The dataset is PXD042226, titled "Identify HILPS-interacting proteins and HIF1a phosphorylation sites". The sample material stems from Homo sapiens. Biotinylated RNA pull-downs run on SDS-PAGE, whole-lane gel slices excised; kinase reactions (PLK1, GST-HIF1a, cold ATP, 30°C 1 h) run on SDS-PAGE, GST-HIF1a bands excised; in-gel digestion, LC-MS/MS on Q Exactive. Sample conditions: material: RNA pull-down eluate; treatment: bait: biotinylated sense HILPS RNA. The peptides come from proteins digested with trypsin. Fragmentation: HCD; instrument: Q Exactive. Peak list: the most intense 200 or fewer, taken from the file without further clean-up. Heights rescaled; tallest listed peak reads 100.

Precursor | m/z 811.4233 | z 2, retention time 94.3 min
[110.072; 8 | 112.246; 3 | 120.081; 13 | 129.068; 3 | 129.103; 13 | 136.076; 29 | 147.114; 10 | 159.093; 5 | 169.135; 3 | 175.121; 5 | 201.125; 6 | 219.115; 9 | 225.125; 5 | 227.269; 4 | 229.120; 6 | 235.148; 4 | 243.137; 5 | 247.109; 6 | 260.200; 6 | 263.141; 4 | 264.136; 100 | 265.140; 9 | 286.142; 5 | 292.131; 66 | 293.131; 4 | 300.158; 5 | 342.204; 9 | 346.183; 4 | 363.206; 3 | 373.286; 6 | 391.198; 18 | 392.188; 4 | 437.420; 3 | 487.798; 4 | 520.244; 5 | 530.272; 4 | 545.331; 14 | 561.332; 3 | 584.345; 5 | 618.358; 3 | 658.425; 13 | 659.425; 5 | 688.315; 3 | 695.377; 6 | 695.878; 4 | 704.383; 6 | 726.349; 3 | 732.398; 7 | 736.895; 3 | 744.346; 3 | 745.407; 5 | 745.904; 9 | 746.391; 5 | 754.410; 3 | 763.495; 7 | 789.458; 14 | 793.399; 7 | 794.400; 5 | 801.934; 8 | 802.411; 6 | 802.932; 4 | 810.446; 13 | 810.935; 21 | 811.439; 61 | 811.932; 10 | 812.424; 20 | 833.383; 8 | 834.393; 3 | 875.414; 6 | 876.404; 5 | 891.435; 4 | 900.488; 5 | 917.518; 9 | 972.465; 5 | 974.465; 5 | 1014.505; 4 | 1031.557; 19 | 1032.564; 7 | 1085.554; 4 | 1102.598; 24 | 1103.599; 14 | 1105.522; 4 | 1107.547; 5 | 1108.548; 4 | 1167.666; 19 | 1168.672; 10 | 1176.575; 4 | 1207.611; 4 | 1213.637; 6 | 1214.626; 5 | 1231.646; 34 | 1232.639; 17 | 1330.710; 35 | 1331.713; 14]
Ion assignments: 147.114: y1 +K | 260.200: y2 +I | 373.286: y3 +L | 545.331: y5 +GD | 658.425: y6 +L | 789.458: y7 +M | 917.518: y8 +Q | 1031.557: y9 +N | 1102.598: y10 +A | 1231.646: y11 +E | 1330.710: y12 +V | 129.068: b1 +[+57.0215]-A | 292.131: b2 +Y | 391.198: b3 +V | 520.244: b4 +E | 833.383: b7 +ANQ | 129.103: y1-H2O | 900.488: y8-NH3 | 1213.637: y11-H2O | 264.136: a2 | 363.206: a3 | 802.411: prec-H2O²⁺ | 201.125: int. VE-CO | 229.120: int. VE | 235.148: int. YV-CO | 263.141: int. YV | 286.142: int. LGD | 300.158: int. VEA | 342.204: int. DLI | 136.076: Imm-Y | 265.140: a2+i | 293.131: b2+i | 659.425: y6+i | 834.393: b7+i | 1032.564: y9+i | 1103.599: y10+i | 1232.639: y11+i | 1331.713: y12+i
Possible identities: {"[+57.0215]-AYVEANQMLGDLIK": 0.85, "something else": 0.15}
PTMs: carbamidomethylation on the N-terminus
Molecular formula: C71H116N18O23S
Theoretical neutral mass: 1620.8181 Da
Error: +8.6 ppm
Measured neutral mass: 1620.832 Da